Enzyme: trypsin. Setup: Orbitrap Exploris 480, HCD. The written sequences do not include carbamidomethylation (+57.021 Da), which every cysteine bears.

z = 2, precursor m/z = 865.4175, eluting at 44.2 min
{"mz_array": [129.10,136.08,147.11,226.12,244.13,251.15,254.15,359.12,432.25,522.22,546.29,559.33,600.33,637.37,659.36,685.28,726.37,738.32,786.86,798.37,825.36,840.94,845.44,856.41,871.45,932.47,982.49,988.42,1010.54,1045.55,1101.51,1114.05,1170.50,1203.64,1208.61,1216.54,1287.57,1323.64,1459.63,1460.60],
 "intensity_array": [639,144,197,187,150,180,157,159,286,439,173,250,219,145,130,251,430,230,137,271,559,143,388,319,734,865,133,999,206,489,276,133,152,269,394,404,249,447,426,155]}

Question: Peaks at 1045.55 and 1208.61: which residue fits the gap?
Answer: The difference is 163.06, which corresponds to tyrosine (Y), residue mass 163.06.

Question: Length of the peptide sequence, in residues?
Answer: 15 residues in total.

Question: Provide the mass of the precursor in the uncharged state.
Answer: 1728.820 Da = 2 × (m/z − 1.00728).

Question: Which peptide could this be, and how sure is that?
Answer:
1. YDKDYLSGELGDNLK	confident, 99%

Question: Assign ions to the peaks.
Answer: y1-H2O+ = 129.10; imm(Y) = 136.08; y1+ = 147.11; b4+ = 522.22; y5+ = 546.29; b5+ = 685.28; y13++ = 726.37; b6+ = 798.37; y8+ = 845.44; precursor-H2O++ = 856.41; y9+ = 932.47; y10+ = 1045.55; y11+ = 1208.61; y12+ = 1323.64